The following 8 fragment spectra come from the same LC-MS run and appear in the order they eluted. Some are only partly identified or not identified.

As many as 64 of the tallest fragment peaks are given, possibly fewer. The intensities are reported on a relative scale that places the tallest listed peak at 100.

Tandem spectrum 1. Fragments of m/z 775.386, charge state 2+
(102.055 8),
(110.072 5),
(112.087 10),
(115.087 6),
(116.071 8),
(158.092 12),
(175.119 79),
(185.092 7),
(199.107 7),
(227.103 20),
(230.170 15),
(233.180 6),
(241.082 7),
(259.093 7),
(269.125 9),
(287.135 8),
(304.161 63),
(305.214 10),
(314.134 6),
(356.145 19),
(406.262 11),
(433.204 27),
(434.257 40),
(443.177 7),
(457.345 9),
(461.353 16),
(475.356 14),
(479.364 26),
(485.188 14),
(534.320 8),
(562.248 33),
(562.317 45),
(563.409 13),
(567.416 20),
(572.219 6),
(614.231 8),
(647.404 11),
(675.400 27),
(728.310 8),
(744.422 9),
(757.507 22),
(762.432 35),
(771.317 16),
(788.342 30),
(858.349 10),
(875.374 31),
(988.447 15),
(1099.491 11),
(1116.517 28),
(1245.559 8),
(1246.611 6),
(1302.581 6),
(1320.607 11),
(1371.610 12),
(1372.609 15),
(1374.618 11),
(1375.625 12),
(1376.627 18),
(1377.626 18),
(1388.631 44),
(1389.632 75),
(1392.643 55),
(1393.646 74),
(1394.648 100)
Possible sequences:
1) (tmtpro)-EQISPEEEER 99%
Chemical formula: C58[13C]7H105N15[15N]2O26
Source protein: Fos-related antigen 1 (FOSL1, P15407)
Residues: 98-107
Neutral mass: 1548.757 Da
Termini: one end was not made by the enzyme
Explained peaks:
(102.055 8) = imm(E),
(110.072 5) = unassigned,
(112.087 10) = imm(R-NH3),
(115.087 6) = unassigned,
(116.071 8) = unassigned,
(158.092 12) = y(1)-NH3+,
(175.119 79) = y(1)+,
(185.092 7) = internal-SP,
(199.107 7) = internal-PE-CO,
(227.103 20) = internal-PE,
(230.170 15) = unassigned,
(233.180 6) = unassigned,
(241.082 7) = internal-EE-H2O,
(259.093 7) = internal-EE,
(269.125 9) = unassigned,
(287.135 8) = y(2)-NH3+,
(304.161 63) = y(2)+,
(305.214 10) = cleaved tag,
(314.134 6) = internal-SPE,
(356.145 19) = internal-PEE,
(406.262 11) = a(1)+,
(433.204 27) = y(3)+,
(434.257 40) = b(1)+,
(443.177 7) = internal-SPEE,
(457.345 9) = unassigned,
(461.353 16) = unassigned,
(475.356 14) = unassigned,
(479.364 26) = unassigned,
(485.188 14) = internal-PEEE,
(534.320 8) = a(2)+,
(562.248 33) = y(4)+,
(562.317 45) = b(2)+,
(563.409 13) = unassigned,
(567.416 20) = unassigned,
(572.219 6) = unassigned,
(614.231 8) = internal-PEEEE,
(647.404 11) = a(3)+,
(675.400 27) = b(3)+,
(728.310 8) = unassigned,
(744.422 9) = b(4)-H2O+,
(757.507 22) = unassigned,
(762.432 35) = b(4)+,
(771.317 16) = y(6)-NH3+,
(788.342 30) = y(6)+,
(858.349 10) = y(7)-NH3+,
(875.374 31) = y(7)+,
(988.447 15) = unassigned,
(1099.491 11) = y(9)-NH3+,
(1116.517 28) = y(9)+,
(1245.559 8) = unassigned,
(1246.611 6) = b(8)+,
(1302.581 6) = unassigned,
(1320.607 11) = unassigned,
(1371.610 12) = unassigned,
(1372.609 15) = unassigned,
(1374.618 11) = unassigned,
(1375.625 12) = unassigned,
(1376.627 18) = unassigned,
(1377.626 18) = unassigned,
(1388.631 44) = unassigned,
(1389.632 75) = unassigned,
(1392.643 55) = unassigned,
(1393.646 74) = unassigned,
(1394.648 100) = unassigned

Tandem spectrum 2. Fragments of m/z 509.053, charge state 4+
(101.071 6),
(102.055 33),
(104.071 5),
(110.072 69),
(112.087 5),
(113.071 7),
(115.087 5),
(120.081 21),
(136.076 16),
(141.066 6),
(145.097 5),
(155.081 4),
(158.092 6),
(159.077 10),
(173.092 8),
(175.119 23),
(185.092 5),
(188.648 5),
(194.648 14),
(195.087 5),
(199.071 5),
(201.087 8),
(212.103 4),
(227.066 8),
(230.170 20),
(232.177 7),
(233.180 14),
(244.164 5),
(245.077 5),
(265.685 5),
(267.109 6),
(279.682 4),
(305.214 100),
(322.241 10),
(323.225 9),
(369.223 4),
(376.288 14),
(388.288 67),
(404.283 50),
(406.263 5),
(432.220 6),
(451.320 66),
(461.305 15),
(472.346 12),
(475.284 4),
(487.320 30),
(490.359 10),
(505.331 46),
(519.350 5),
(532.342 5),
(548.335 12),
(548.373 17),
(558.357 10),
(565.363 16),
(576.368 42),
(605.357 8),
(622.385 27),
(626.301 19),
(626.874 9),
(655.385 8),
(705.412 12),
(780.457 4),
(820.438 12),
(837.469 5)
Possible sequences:
1) (tmtpro)-VTAEDK(tmtpro)GTGNK(tmtpro) at M+1 99%
Chemical formula: C69[13C]21H153N17[15N]6O28
Source protein: Endoplasmic reticulum chaperone BiP (HSPA5, P11021)
Residues: 511-521
Neutral mass: 2032.183 Da (M+1 peak)
Explained peaks:
(101.071 6) = unassigned,
(102.055 33) = imm(E),
(104.071 5) = unassigned,
(110.072 69) = unassigned,
(112.087 5) = unassigned,
(113.071 7) = unassigned,
(115.087 5) = unassigned,
(120.081 21) = unassigned,
(136.076 16) = unassigned,
(141.066 6) = unassigned,
(145.097 5) = unassigned,
(155.081 4) = unassigned,
(158.092 6) = unassigned,
(159.077 10) = unassigned,
(173.092 8) = unassigned,
(175.119 23) = unassigned,
(185.092 5) = unassigned,
(188.648 5) = unassigned,
(194.648 14) = unassigned,
(195.087 5) = unassigned,
(199.071 5) = unassigned,
(201.087 8) = unassigned,
(212.103 4) = unassigned,
(227.066 8) = unassigned,
(230.170 20) = unassigned,
(232.177 7) = unassigned,
(233.180 14) = unassigned,
(244.164 5) = unassigned,
(245.077 5) = unassigned,
(265.685 5) = unassigned,
(267.109 6) = unassigned,
(279.682 4) = unassigned,
(305.214 100) = cleaved tag,
(322.241 10) = unassigned,
(323.225 9) = unassigned,
(369.223 4) = unassigned,
(376.288 14) = a(1)+,
(388.288 67) = unassigned,
(404.283 50) = b(1)+,
(406.263 5) = unassigned,
(432.220 6) = unassigned,
(451.320 66) = y(1)+,
(461.305 15) = unassigned,
(472.346 12) = unassigned,
(475.284 4) = unassigned,
(487.320 30) = b(2)-H2O+,
(490.359 10) = unassigned,
(505.331 46) = b(2)+,
(519.350 5) = unassigned,
(532.342 5) = unassigned,
(548.335 12) = y(2)-NH3+,
(548.373 17) = a(3)+,
(558.357 10) = b(3)-H2O+,
(565.363 16) = y(2)+,
(576.368 42) = b(3)+,
(605.357 8) = y(3)-NH3+,
(622.385 27) = y(3)+,
(626.301 19) = unassigned,
(626.874 9) = b(6)++,
(655.385 8) = b(7)++,
(705.412 12) = b(4)+,
(780.457 4) = y(5)+,
(820.438 12) = b(5)+,
(837.469 5) = unassigned

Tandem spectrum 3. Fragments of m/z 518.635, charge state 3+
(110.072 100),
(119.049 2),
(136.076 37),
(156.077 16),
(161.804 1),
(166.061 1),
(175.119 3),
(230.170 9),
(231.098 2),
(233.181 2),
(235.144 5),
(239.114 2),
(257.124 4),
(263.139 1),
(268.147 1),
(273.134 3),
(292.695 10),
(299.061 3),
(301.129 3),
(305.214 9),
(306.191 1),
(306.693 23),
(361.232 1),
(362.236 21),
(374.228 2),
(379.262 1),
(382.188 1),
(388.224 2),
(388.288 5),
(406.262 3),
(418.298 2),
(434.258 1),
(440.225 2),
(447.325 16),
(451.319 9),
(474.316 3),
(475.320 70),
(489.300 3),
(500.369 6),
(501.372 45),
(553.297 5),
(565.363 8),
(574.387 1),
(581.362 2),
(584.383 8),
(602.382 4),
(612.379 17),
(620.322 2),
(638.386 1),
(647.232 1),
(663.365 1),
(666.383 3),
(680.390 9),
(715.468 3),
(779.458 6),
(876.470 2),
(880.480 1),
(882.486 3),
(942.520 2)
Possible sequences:
1) (tmtpro)-GLHYVDNK(tmtpro) 99%
Chemical formula: C58[13C]14H114N14[15N]4O19
Source protein: Ezrin (EZR, P15311)
Residues: 46-53
Neutral mass: 1552.883 Da
Termini: one end was not made by the enzyme
Explained peaks:
(110.072 100) = imm(H),
(119.049 2) = unassigned,
(136.076 37) = imm(Y),
(156.077 16) = unassigned,
(161.804 1) = unassigned,
(166.061 1) = unassigned,
(175.119 3) = unassigned,
(230.170 9) = unassigned,
(231.098 2) = unassigned,
(233.181 2) = unassigned,
(235.144 5) = internal-YV-CO,
(239.114 2) = unassigned,
(257.124 4) = unassigned,
(263.139 1) = internal-YV,
(268.147 1) = unassigned,
(273.134 3) = internal-HY-CO,
(292.695 10) = unassigned,
(299.061 3) = unassigned,
(301.129 3) = internal-HY,
(305.214 9) = cleaved tag,
(306.191 1) = unassigned,
(306.693 23) = b(3)++,
(361.232 1) = unassigned,
(362.236 21) = b(1)+,
(374.228 2) = unassigned,
(379.262 1) = unassigned,
(382.188 1) = unassigned,
(388.224 2) = b(4)++,
(388.288 5) = unassigned,
(406.262 3) = unassigned,
(418.298 2) = unassigned,
(434.258 1) = unassigned,
(440.225 2) = unassigned,
(447.325 16) = a(2)+,
(451.319 9) = y(1)+,
(474.316 3) = unassigned,
(475.320 70) = b(2)+,
(489.300 3) = unassigned,
(500.369 6) = unassigned,
(501.372 45) = unassigned,
(553.297 5) = unassigned,
(565.363 8) = y(2)+,
(574.387 1) = unassigned,
(581.362 2) = unassigned,
(584.383 8) = a(3)+,
(602.382 4) = unassigned,
(612.379 17) = b(3)+,
(620.322 2) = unassigned,
(638.386 1) = unassigned,
(647.232 1) = unassigned,
(663.365 1) = y(3)-NH3+,
(666.383 3) = unassigned,
(680.390 9) = y(3)+,
(715.468 3) = unassigned,
(779.458 6) = y(4)+,
(876.470 2) = unassigned,
(880.480 1) = unassigned,
(882.486 3) = unassigned,
(942.520 2) = y(5)+

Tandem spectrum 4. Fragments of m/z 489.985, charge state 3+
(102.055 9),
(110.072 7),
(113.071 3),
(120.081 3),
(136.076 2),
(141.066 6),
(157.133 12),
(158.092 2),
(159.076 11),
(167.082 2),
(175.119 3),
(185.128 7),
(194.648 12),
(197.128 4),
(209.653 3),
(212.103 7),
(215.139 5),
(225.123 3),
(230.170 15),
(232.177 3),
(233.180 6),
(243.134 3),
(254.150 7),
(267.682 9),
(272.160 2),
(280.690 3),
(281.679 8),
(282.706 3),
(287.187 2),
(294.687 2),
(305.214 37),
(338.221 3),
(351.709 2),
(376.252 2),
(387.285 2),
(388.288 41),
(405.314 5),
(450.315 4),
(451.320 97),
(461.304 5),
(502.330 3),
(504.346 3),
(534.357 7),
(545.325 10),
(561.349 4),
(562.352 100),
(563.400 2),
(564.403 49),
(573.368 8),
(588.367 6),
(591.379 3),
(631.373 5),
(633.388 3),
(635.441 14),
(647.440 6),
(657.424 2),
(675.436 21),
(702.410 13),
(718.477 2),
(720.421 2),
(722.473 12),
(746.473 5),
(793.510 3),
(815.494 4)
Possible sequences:
1) K(tmtpro)ELASALK(tmtpro) 80%
2) (tmtpro)-KELASALK(tmtpro) 5%
Neutral mass: 1466.933 Da
Explained peaks (best match):
(102.055 9) = imm(E),
(110.072 7) = unassigned,
(113.071 3) = unassigned,
(120.081 3) = unassigned,
(136.076 2) = unassigned,
(141.066 6) = internal-AS-H2O,
(157.133 12) = internal-LA-CO,
(158.092 2) = unassigned,
(159.076 11) = internal-AS,
(167.082 2) = unassigned,
(175.119 3) = unassigned,
(185.128 7) = internal-LA,
(194.648 12) = unassigned,
(197.128 4) = unassigned,
(209.653 3) = unassigned,
(212.103 7) = unassigned,
(215.139 5) = internal-EL-CO,
(225.123 3) = internal-EL-H2O,
(230.170 15) = unassigned,
(232.177 3) = unassigned,
(233.180 6) = unassigned,
(243.134 3) = internal-EL,
(254.150 7) = internal-LAS-H2O,
(267.682 9) = unassigned,
(272.160 2) = internal-LAS,
(280.690 3) = unassigned,
(281.679 8) = b(2)++,
(282.706 3) = y(2)++,
(287.187 2) = unassigned,
(294.687 2) = unassigned,
(305.214 37) = cleaved tag,
(338.221 3) = b(3)++,
(351.709 2) = unassigned,
(376.252 2) = unassigned,
(387.285 2) = unassigned,
(388.288 41) = unassigned,
(405.314 5) = a(1)+,
(450.315 4) = unassigned,
(451.320 97) = y(1)+,
(461.304 5) = unassigned,
(502.330 3) = unassigned,
(504.346 3) = unassigned,
(534.357 7) = a(2)+,
(545.325 10) = b(2)-NH3+,
(561.349 4) = unassigned,
(562.352 100) = b(2)+,
(563.400 2) = unassigned,
(564.403 49) = y(2)+,
(573.368 8) = unassigned,
(588.367 6) = unassigned,
(591.379 3) = unassigned,
(631.373 5) = unassigned,
(633.388 3) = unassigned,
(635.441 14) = y(3)+,
(647.440 6) = a(3)+,
(657.424 2) = b(3)-H2O+,
(675.436 21) = b(3)+,
(702.410 13) = unassigned,
(718.477 2) = a(4)+,
(720.421 2) = unassigned,
(722.473 12) = y(4)+,
(746.473 5) = b(4)+,
(793.510 3) = y(5)+,
(815.494 4) = b(5)-H2O+

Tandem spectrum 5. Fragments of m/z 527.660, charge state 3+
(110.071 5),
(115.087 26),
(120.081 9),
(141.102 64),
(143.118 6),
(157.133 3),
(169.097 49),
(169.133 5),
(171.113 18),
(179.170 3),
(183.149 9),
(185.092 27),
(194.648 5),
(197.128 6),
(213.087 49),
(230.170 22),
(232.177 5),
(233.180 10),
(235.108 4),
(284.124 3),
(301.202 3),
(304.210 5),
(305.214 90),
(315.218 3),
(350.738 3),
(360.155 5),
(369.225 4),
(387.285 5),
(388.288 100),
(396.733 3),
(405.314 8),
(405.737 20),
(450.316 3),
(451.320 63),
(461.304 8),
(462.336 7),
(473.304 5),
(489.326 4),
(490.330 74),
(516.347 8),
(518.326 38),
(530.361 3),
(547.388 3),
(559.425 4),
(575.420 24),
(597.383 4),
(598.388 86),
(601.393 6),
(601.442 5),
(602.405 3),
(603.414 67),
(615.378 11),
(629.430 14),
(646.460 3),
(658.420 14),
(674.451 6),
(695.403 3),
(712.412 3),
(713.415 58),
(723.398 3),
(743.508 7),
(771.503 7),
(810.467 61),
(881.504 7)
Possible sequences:
1) IGK(tmtpro)PAPDFK(tmtpro) 99%
Chemical formula: C62[13C]14H123N13[15N]4O18
Source protein: Peroxiredoxin-2 (PRDX2, P32119)
Residues: 8-16
Neutral mass: 1579.958 Da
Explained peaks:
(110.071 5) = unassigned,
(115.087 26) = unassigned,
(120.081 9) = imm(F),
(141.102 64) = unassigned,
(143.118 6) = a(2)+,
(157.133 3) = unassigned,
(169.097 49) = unassigned,
(169.133 5) = unassigned,
(171.113 18) = b(2)+,
(179.170 3) = unassigned,
(183.149 9) = unassigned,
(185.092 27) = unassigned,
(194.648 5) = unassigned,
(197.128 6) = unassigned,
(213.087 49) = unassigned,
(230.170 22) = unassigned,
(232.177 5) = unassigned,
(233.180 10) = unassigned,
(235.108 4) = unassigned,
(284.124 3) = internal-APD,
(301.202 3) = unassigned,
(304.210 5) = unassigned,
(305.214 90) = cleaved tag,
(315.218 3) = unassigned,
(350.738 3) = b(4)++,
(360.155 5) = internal-PDF,
(369.225 4) = unassigned,
(387.285 5) = unassigned,
(388.288 100) = unassigned,
(396.733 3) = y(4)-H2O++,
(405.314 8) = unassigned,
(405.737 20) = y(4)++,
(450.316 3) = unassigned,
(451.320 63) = y(1)+,
(461.304 8) = unassigned,
(462.336 7) = unassigned,
(473.304 5) = unassigned,
(489.326 4) = unassigned,
(490.330 74) = unassigned,
(516.347 8) = unassigned,
(518.326 38) = unassigned,
(530.361 3) = unassigned,
(547.388 3) = unassigned,
(559.425 4) = unassigned,
(575.420 24) = a(3)+,
(597.383 4) = unassigned,
(598.388 86) = y(2)+,
(601.393 6) = unassigned,
(601.442 5) = unassigned,
(602.405 3) = unassigned,
(603.414 67) = b(3)+,
(615.378 11) = unassigned,
(629.430 14) = unassigned,
(646.460 3) = unassigned,
(658.420 14) = internal-GK(tmtpro)PA,
(674.451 6) = unassigned,
(695.403 3) = y(3)-H2O+,
(712.412 3) = unassigned,
(713.415 58) = y(3)+,
(723.398 3) = unassigned,
(743.508 7) = a(5)+,
(771.503 7) = b(5)+,
(810.467 61) = y(4)+,
(881.504 7) = y(5)+

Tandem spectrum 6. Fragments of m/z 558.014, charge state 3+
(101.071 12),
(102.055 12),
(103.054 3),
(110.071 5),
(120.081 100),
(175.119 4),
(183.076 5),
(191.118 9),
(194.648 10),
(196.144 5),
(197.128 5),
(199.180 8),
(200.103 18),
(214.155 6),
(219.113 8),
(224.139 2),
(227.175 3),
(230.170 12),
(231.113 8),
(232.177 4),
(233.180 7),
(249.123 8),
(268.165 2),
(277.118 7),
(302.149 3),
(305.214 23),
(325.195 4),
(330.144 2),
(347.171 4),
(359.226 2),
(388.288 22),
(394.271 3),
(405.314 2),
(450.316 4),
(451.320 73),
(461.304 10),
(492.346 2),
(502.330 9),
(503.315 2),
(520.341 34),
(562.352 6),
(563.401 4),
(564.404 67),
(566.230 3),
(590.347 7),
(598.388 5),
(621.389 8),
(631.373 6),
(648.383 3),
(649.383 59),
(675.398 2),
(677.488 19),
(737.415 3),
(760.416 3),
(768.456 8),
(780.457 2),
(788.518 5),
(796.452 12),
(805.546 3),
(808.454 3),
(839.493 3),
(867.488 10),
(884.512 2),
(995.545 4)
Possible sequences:
1) SK(tmtpro)EFAQIIK(tmtpro) 99%
Chemical formula: C65[13C]14H132N14[15N]4O20
Source protein: Fumarate hydratase, mitochondrial (FH, P07954)
Residues: 222-230
Neutral mass: 1671.020 Da
Explained peaks:
(101.071 12) = imm(Q),
(102.055 12) = imm(E),
(103.054 3) = unassigned,
(110.071 5) = unassigned,
(120.081 100) = imm(F),
(175.119 4) = unassigned,
(183.076 5) = unassigned,
(191.118 9) = internal-FA-CO,
(194.648 10) = unassigned,
(196.144 5) = unassigned,
(197.128 5) = unassigned,
(199.180 8) = internal-II-CO,
(200.103 18) = internal-AQ,
(214.155 6) = unassigned,
(219.113 8) = internal-FA,
(224.139 2) = unassigned,
(227.175 3) = internal-II,
(230.170 12) = unassigned,
(231.113 8) = unassigned,
(232.177 4) = unassigned,
(233.180 7) = unassigned,
(249.123 8) = internal-EF-CO,
(268.165 2) = unassigned,
(277.118 7) = internal-EF,
(302.149 3) = unassigned,
(305.214 23) = cleaved tag,
(325.195 4) = b(3)++,
(330.144 2) = unassigned,
(347.171 4) = internal-FAQ,
(359.226 2) = unassigned,
(388.288 22) = unassigned,
(394.271 3) = unassigned,
(405.314 2) = unassigned,
(450.316 4) = unassigned,
(451.320 73) = y(1)+,
(461.304 10) = unassigned,
(492.346 2) = a(2)+,
(502.330 9) = b(2)-H2O+,
(503.315 2) = b(2)-NH3+,
(520.341 34) = b(2)+,
(562.352 6) = internal-K(tmtpro)E,
(563.401 4) = unassigned,
(564.404 67) = y(2)+,
(566.230 3) = unassigned,
(590.347 7) = unassigned,
(598.388 5) = unassigned,
(621.389 8) = a(3)+,
(631.373 6) = b(3)-H2O+,
(648.383 3) = unassigned,
(649.383 59) = b(3)+,
(675.398 2) = unassigned,
(677.488 19) = y(3)+,
(737.415 3) = unassigned,
(760.416 3) = unassigned,
(768.456 8) = a(4)+,
(780.457 2) = internal-K(tmtpro)EFA,
(788.518 5) = y(4)-NH3+,
(796.452 12) = b(4)+,
(805.546 3) = y(4)+,
(808.454 3) = unassigned,
(839.493 3) = a(5)+,
(867.488 10) = b(5)+,
(884.512 2) = unassigned,
(995.545 4) = b(6)+

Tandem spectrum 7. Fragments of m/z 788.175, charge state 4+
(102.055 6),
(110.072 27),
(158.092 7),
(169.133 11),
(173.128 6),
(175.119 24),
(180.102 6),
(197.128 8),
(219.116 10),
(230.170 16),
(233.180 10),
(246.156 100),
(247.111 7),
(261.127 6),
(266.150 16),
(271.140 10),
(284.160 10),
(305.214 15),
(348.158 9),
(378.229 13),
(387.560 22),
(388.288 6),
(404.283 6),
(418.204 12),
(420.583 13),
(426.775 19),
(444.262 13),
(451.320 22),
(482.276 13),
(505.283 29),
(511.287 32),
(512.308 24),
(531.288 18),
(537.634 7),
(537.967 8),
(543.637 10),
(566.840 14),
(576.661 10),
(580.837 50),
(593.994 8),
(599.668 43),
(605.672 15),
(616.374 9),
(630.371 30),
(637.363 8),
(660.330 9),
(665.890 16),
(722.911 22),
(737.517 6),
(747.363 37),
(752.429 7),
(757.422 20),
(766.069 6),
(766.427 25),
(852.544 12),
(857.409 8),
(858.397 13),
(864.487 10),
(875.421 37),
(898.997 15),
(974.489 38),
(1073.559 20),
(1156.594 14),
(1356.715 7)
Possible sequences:
1) (tmtpro)-K(tmtpro)N(deam)GNHVANSPVSIM(ox)VVQSEIGDAR at M+2 90%
Chemical formula: C121[13C]14H225N35[15N]4O44S
Source protein: Filamin-B (FLNB, O75369)
Residues: 1980-2003
Neutral mass: 3148.671 Da (M+2 peak)
Explained peaks:
(102.055 6) = imm(E),
(110.072 27) = imm(H),
(158.092 7) = y(1)-NH3+,
(169.133 11) = internal-PV-CO,
(173.128 6) = unassigned,
(175.119 24) = y(1)+,
(180.102 6) = unassigned,
(197.128 8) = internal-PV,
(219.116 10) = internal-M(ox)V-CO,
(230.170 16) = unassigned,
(233.180 10) = unassigned,
(246.156 100) = y(2)+,
(247.111 7) = internal-M(ox)V,
(261.127 6) = internal-IM(ox),
(266.150 16) = y(5)++,
(271.140 10) = unassigned,
(284.160 10) = internal-SPV,
(305.214 15) = cleaved tag,
(348.158 9) = internal-SIM(ox),
(378.229 13) = unassigned,
(387.560 22) = b(5)+++,
(388.288 6) = unassigned,
(404.283 6) = unassigned,
(418.204 12) = y(4)+,
(420.583 13) = b(6)+++,
(426.775 19) = b(2)++,
(444.262 13) = b(7)+++,
(451.320 22) = unassigned,
(482.276 13) = b(8)+++,
(505.283 29) = unassigned,
(511.287 32) = b(9)+++,
(512.308 24) = b(4)++,
(531.288 18) = y(5)+,
(537.634 7) = unassigned,
(537.967 8) = unassigned,
(543.637 10) = b(10)+++,
(566.840 14) = unassigned,
(576.661 10) = b(11)+++,
(580.837 50) = b(5)++,
(593.994 8) = unassigned,
(599.668 43) = unassigned,
(605.672 15) = b(12)+++,
(616.374 9) = unassigned,
(630.371 30) = b(6)++,
(637.363 8) = unassigned,
(660.330 9) = y(6)+,
(665.890 16) = b(7)++,
(722.911 22) = b(8)++,
(737.517 6) = b(1)+,
(747.363 37) = y(7)+,
(752.429 7) = unassigned,
(757.422 20) = b(9)-H2O++,
(766.069 6) = unassigned,
(766.427 25) = b(9)++,
(852.544 12) = b(2)+,
(857.409 8) = y(8)-H2O+,
(858.397 13) = y(8)-NH3+,
(864.487 10) = b(11)++,
(875.421 37) = y(8)+,
(898.997 15) = b(12)-H2O++,
(974.489 38) = y(9)+,
(1073.559 20) = y(10)+,
(1156.594 14) = y(11)-CH4SO+,
(1356.715 7) = y(13)-CH4SO+

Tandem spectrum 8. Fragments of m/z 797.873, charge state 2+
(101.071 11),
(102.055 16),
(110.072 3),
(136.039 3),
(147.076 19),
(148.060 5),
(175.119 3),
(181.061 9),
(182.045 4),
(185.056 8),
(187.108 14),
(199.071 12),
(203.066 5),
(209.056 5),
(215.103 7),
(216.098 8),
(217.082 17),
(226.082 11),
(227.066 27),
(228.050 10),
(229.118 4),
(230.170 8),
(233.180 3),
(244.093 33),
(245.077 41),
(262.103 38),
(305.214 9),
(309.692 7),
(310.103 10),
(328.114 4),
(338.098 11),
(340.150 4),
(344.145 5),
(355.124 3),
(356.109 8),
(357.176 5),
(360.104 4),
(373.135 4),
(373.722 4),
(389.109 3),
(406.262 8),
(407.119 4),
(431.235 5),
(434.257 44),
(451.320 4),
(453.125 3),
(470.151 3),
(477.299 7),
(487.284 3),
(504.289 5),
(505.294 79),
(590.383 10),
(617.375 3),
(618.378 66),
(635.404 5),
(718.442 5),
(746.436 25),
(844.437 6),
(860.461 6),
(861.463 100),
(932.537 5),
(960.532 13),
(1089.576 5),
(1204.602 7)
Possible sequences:
1) (tmtpro)-EALQDVEDEN(deam)Q 70%
2) (tmtpro)-EALQDVEDENQ(deam) 25%
Source protein: 14-3-3 protein epsilon (YWHAE, P62258)
Residues: 245-255
Neutral mass: 1593.731 Da
Explained peaks (best match):
(101.071 11) = imm(Q),
(102.055 16) = imm(E),
(110.072 3) = unassigned,
(136.039 3) = unassigned,
(147.076 19) = y(1)+,
(148.060 5) = unassigned,
(175.119 3) = unassigned,
(181.061 9) = unassigned,
(182.045 4) = unassigned,
(185.056 8) = unassigned,
(187.108 14) = internal-DV-CO,
(199.071 12) = unassigned,
(203.066 5) = unassigned,
(209.056 5) = unassigned,
(215.103 7) = internal-DV,
(216.098 8) = unassigned,
(217.082 17) = unassigned,
(226.082 11) = unassigned,
(227.066 27) = unassigned,
(228.050 10) = unassigned,
(229.118 4) = internal-VE,
(230.170 8) = unassigned,
(233.180 3) = unassigned,
(244.093 33) = y(2)-H2O+,
(245.077 41) = y(2)-NH3+,
(262.103 38) = y(2)+,
(305.214 9) = cleaved tag,
(309.692 7) = unassigned,
(310.103 10) = unassigned,
(328.114 4) = unassigned,
(338.098 11) = unassigned,
(340.150 4) = unassigned,
(344.145 5) = internal-DVE,
(355.124 3) = unassigned,
(356.109 8) = unassigned,
(357.176 5) = internal-LQD,
(360.104 4) = internal-DEN(deam),
(373.135 4) = y(3)-H2O+,
(373.722 4) = unassigned,
(389.109 3) = unassigned,
(406.262 8) = a(1)+,
(407.119 4) = unassigned,
(431.235 5) = unassigned,
(434.257 44) = b(1)+,
(451.320 4) = unassigned,
(453.125 3) = unassigned,
(470.151 3) = unassigned,
(477.299 7) = a(2)+,
(487.284 3) = b(2)-H2O+,
(504.289 5) = unassigned,
(505.294 79) = b(2)+,
(590.383 10) = a(3)+,
(617.375 3) = unassigned,
(618.378 66) = b(3)+,
(635.404 5) = unassigned,
(718.442 5) = a(4)+,
(746.436 25) = b(4)+,
(844.437 6) = b(5)-NH3+,
(860.461 6) = unassigned,
(861.463 100) = b(5)+,
(932.537 5) = a(6)+,
(960.532 13) = b(6)+,
(1089.576 5) = b(7)+,
(1204.602 7) = b(8)+

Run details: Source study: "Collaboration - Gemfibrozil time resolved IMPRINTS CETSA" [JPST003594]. The sample originates from Homo sapiens. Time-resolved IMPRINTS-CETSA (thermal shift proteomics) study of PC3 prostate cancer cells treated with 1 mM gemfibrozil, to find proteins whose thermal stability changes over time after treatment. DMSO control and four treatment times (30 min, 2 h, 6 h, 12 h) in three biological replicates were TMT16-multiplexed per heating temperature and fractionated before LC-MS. Conditions of this sample: strain: PC3; fraction: 12. The protease here was trypsin. Measured on Q Exactive (HCD).